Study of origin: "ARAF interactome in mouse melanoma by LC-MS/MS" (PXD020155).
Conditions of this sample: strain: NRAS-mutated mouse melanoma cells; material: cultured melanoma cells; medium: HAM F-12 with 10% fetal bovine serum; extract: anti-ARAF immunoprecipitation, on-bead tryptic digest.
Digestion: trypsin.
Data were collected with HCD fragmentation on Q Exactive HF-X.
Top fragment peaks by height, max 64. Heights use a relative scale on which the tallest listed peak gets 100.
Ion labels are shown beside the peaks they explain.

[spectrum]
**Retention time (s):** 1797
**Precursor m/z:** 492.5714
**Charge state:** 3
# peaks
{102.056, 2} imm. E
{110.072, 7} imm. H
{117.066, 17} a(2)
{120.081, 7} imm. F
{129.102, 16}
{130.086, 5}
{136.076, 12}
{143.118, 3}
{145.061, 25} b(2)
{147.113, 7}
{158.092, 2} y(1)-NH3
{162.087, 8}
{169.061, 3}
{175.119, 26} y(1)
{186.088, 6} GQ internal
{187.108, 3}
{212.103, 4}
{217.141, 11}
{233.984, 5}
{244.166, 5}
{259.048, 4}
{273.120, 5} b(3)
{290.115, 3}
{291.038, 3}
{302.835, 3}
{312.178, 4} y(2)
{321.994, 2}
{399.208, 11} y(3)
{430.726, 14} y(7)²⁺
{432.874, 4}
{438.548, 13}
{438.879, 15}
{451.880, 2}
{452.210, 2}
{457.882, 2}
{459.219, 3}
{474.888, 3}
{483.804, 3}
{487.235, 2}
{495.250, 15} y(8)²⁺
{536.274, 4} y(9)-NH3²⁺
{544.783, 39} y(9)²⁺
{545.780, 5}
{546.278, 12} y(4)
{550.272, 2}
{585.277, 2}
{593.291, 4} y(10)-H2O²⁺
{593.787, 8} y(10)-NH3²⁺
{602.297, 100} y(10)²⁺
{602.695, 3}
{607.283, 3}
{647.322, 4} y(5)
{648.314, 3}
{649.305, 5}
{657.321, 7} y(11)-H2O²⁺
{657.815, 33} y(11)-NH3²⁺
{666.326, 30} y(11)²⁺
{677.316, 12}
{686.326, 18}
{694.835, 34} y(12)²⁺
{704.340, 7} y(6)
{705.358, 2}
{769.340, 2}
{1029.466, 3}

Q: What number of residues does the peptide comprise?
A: 13 residues in total.

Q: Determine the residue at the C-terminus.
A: It is arginine (R).

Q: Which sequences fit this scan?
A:
1. SGQDVERGTFSHR	99%

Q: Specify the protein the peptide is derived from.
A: 2-oxoglutarate dehydrogenase complex component E1 (Ogdh, Q60597), residues 674 to 686 (shared; other genes: 1).

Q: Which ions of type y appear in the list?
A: y1, y2, y3, y4, y5, y6, y7, y8, y9, y10, y11 and y12.

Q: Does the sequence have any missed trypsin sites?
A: The number of missed sites is 1: after R7.

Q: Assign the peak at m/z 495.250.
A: The ion at m/z 495.250 is y(8)²⁺, corresponding to the last 8 residues (ERGTFSHR), charge 2+.